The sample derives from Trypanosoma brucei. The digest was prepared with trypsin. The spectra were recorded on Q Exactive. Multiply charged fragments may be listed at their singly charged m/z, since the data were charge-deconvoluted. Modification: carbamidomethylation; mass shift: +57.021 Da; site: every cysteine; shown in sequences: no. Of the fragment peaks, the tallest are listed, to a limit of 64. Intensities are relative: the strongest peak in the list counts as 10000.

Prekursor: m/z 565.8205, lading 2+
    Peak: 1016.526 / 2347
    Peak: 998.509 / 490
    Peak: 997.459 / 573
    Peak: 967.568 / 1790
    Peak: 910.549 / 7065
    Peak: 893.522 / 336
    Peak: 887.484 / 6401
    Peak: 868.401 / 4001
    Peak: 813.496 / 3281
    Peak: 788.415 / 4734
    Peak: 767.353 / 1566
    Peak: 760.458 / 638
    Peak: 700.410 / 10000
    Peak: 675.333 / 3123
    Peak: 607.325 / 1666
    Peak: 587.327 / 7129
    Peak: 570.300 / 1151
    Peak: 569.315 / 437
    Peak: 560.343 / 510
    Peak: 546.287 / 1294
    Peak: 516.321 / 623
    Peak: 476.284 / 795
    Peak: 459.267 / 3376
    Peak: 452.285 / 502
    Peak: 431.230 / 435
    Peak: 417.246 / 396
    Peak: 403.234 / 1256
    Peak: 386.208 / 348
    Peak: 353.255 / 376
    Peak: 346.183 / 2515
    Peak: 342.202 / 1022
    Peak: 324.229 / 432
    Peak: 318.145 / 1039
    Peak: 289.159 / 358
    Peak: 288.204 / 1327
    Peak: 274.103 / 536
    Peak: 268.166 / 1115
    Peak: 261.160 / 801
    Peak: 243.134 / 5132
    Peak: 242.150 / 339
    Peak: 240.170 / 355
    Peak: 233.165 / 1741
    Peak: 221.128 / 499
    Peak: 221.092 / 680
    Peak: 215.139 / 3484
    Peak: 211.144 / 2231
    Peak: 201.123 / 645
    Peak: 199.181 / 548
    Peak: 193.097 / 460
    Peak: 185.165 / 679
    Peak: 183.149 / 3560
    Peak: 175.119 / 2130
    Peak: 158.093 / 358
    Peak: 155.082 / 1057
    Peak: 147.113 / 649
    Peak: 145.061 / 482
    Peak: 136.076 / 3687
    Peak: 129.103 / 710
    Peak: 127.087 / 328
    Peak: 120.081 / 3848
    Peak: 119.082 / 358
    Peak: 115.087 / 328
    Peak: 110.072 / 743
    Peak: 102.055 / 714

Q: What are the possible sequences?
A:
  YGPLLQIGNR (almost certain)

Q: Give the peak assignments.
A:
y1	175.119
y2	289.159
y3	346.183
y4	459.267
y5	587.327
y6	700.410
y7	813.496
y8	910.549
y9	967.568
b2	221.092
b3	318.145
b4	431.230
y1-NH3	158.093
y5-NH3	570.300
y8-NH3	893.522
a2	193.097
a4	403.234
int GP-CO	127.087
int GP	155.082
int PL-CO	183.149
int PL	211.144
int LQ	242.150
int GPL	268.166
int PLL	324.229
int PLLQ	452.285
imm. Y	136.076

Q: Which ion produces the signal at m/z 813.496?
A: The signal at m/z 813.496 is annotated y7: the last 7 residues (LLQIGNR), charge 1+.